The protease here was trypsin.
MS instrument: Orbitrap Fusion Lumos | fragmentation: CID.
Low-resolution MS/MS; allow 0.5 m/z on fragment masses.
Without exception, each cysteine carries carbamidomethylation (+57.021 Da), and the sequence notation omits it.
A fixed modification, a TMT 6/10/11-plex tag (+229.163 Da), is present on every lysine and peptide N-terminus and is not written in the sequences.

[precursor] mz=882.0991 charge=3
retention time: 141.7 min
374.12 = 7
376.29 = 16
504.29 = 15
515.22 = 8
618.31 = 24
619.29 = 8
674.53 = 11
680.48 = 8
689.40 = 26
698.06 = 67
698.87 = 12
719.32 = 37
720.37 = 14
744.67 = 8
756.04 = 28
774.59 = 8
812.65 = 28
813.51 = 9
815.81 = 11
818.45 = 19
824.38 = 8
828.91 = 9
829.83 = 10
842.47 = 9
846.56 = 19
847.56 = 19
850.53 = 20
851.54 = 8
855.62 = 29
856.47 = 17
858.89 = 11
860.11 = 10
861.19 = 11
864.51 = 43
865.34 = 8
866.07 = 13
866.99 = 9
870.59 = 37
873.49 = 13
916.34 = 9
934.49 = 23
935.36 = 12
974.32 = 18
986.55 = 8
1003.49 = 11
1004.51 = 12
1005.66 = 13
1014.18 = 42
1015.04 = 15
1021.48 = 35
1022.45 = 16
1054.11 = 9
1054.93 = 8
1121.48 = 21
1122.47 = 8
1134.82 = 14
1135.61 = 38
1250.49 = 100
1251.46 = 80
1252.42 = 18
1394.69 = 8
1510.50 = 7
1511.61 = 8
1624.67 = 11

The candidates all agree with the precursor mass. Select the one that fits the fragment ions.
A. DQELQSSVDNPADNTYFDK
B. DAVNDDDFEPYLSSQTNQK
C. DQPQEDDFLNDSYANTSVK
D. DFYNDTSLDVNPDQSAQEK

B, sequence DAVNDDDFEPYLSSQTNQK.

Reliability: 0.99
Identified fragments: 1250.49 [b(9)+], 1251.46 [b(9)+ isotope], 698.06 [y(10)++], 1014.18 [b(16)++], 719.32 [y(4)+], 1021.48 [y(7)+], 756.04 [b(11)++], 812.65 [b(12)++], 618.31 [y(3)+], 934.49 [y(6)+], 1121.48 [b(8)+], 974.32 [b(7)+], 1022.45 [y(7)+ isotope], 376.29 [y(1)+], 504.29 [y(2)+], 720.37 [y(4)+ isotope], 935.36 [y(6)+ isotope], 1004.51 [y(7)-NH3+], 674.53 [b(10)++], 1003.49 [y(7)-H2O+], 515.22 [b(3)+], 1511.61 [b(11)+ isotope], 1394.69 [y(10)+], 619.29 [y(3)+ isotope], 1122.47 [b(8)+ isotope], 1510.50 [b(11)+]